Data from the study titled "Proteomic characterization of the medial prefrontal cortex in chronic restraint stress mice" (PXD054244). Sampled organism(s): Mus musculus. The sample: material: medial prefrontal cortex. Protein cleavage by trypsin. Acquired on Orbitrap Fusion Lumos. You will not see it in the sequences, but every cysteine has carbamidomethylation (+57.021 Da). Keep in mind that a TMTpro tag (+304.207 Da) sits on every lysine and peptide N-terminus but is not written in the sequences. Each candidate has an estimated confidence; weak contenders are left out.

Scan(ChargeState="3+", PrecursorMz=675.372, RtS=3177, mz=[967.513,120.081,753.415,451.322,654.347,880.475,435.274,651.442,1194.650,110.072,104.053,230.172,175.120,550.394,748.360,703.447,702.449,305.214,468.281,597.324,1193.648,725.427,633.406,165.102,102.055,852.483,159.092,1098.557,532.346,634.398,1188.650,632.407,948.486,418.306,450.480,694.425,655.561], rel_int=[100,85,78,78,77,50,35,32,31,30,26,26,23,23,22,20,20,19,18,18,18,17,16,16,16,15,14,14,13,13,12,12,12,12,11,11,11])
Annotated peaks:
967.513 → b6
120.081 → imm F
753.415 → b4
451.322 → y1
654.347 → b3
651.442 → y3
104.053 → imm M
550.394 → y2
305.214 → whole tag
468.281 → b1
597.324 → b2
102.055 → imm E
852.483 → b5
1098.557 → b7
What it could be:
* YEGVVDMFQTVK [90%]
Molecular formula: C80[13C]14H148N16[15N]4O26S
Calculated monoisotopic mass: 2023.0945 Da
Share of listed intensity explained: 57%
Bond coverage: 10 of 11
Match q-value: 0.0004
From protein: Receptor-type tyrosine-protein phosphatase F (Ptprf, A2A8L5)
Location: 1852-1863
Organism: Mus musculus
Observed mass: 2023.094 Da